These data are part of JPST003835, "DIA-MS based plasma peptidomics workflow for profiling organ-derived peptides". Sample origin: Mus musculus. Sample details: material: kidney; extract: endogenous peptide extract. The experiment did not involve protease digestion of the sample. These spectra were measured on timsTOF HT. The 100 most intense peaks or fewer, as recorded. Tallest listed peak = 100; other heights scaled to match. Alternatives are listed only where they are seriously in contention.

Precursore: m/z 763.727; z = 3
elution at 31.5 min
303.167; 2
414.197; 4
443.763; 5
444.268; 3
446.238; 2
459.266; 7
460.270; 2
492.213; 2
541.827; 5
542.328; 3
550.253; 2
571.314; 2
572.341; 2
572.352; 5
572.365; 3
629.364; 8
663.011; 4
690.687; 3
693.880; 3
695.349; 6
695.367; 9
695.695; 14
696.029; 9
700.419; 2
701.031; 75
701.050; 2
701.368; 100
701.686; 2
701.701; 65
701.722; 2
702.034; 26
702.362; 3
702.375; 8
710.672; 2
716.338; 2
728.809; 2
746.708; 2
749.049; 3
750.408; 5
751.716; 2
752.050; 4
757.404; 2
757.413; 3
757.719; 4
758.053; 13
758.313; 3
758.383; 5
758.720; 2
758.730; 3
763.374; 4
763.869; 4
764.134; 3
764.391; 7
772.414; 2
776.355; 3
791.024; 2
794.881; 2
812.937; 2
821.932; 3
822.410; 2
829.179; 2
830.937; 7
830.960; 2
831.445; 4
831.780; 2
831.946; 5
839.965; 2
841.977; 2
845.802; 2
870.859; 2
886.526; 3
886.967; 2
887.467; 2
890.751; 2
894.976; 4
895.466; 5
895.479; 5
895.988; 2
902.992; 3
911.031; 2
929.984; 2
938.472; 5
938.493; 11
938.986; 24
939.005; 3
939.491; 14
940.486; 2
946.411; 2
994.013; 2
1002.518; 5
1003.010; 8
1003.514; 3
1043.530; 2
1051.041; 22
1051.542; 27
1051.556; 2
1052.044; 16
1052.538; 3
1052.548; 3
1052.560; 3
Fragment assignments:
- y4, 459.27
- y5 +L, 572.35
- y7 +WK, 886.53
- y7^2+, 443.76
- y9^2+ +PV, 541.83
- y13^2+, 757.41
- y14^2+ +F, 830.94
- y15^2+ +Q, 894.98
- y16^2+ +S, 938.49
- y17^2+ +Q, 1002.52
- y18^2+ +P, 1051.04
- y18^3+, 701.03
- b4, 414.20
- b7 +SQF, 776.36
- y14-H2O^2+, 821.93
- y16-NH3^2+, 929.98
- y17-NH3^2+, 994.01
- precursor-H2O^3+, 757.72
- precursor-NH3^3+, 758.05
- internal PQSQFQ, 716.34
- y7^2+ M+1, 444.27
- y4 M+1, 460.27
- y9^2+ M+1, 542.33
- y18^3+ M+1, 701.37
- y18^3+ M+2, 701.70
- y18^3+ M+3, 702.03
- precursor-NH3^3+ M+1, 758.38
- precursor-NH3^3+ M+2, 758.72
- y14^2+ M+1, 831.45
- y14^2+ M+2, 831.95
- y15^2+ M+1, 895.48
- y15^2+ M+2, 895.99
- y18^2+ M+1, 1051.54
- y18^2+ M+2, 1052.04
- y18^2+ M+3, 1052.54
- y18^2+ M+3, 1052.55
Interpretation: STPQSQFQESSPVWKLGRLN
Est. probability: 99%
Modified residues: none; Chemical formula: C101H157N29O32; Bonds covered: 10 of 19; From protein: Methylmalonyl-CoA epimerase, mitochondrial (Mcee, Q9D1I5); Position in protein: 32-51; Organism: Mus musculus; Order not fixed by the main ion series: S1-T2, Q8-S11, P12-V13, W14-K15, G17-N20